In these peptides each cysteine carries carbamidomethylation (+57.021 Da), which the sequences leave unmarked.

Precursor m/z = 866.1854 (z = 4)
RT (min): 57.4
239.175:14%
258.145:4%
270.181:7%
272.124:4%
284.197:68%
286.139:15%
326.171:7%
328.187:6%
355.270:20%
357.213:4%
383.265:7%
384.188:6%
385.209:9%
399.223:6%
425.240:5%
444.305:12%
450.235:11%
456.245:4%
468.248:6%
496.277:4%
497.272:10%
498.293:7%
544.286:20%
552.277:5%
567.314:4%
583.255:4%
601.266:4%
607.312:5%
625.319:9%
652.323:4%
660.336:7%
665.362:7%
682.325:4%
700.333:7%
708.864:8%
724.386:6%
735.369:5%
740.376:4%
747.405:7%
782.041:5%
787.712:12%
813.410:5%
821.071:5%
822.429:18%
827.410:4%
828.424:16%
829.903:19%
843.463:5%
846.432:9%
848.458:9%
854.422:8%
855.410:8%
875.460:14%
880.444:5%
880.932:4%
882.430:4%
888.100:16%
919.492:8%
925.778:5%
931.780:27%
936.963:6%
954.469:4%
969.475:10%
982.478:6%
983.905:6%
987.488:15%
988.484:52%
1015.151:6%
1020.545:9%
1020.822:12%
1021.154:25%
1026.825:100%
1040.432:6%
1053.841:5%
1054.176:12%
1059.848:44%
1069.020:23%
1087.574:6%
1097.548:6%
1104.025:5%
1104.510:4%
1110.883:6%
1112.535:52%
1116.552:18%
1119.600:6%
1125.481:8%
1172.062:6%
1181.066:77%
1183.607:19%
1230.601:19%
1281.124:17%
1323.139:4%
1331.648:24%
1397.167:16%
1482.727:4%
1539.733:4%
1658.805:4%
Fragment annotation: 444.31 y3 +LRR | 1087.57 y8 | 544.29 y8(2+) | 652.32 y10(2+) +TD | 708.86 y11(2+) +L | 822.43 y13(2+) +QV | 936.96 y15(2+) +ND | 987.49 y16(2+) +T | 1069.02 y17(2+) +Y | 1112.54 y18(2+) +S | 1181.07 y19(2+) +H | 787.71 y19(3+) | 1230.60 y20(2+) +V | 1281.12 y21(2+) +T | 854.42 y21(3+) | 1331.65 y22(2+) +T | 888.10 y22(3+) | 270.18 b3 +LGV | 1104.03 y18-17(2+) | 1172.06 y19-18(2+) | 1323.14 y22-17(2+) | 456.25 internal-DQVL
Candidate: LGVVNGLM(ox)TTVHSYTNDQVLTDVYHEDLRR (confidence 0.99)
Molecular formula: C149H237N43O50S
Theoretical neutral mass: 3460.7045 Da
From protein: Glyceraldehyde-3-phosphate dehydrogenase, plasmid (cbbGP, P50322)
Residues: 171-200

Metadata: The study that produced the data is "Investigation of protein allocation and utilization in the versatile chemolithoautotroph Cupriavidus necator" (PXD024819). This one is from Cupriavidus necator H16. Recorded for this sample: strain: H16 (DSM 428); genome: GCA_000009285.2; material: whole cells; setting: chemostat steady state; medium: minimal medium, ammonium limitation (fructose carbon source); dilution rate: 0.25 per hour. Protease for the digest: trypsin. Acquisition: HCD on Q Exactive HF.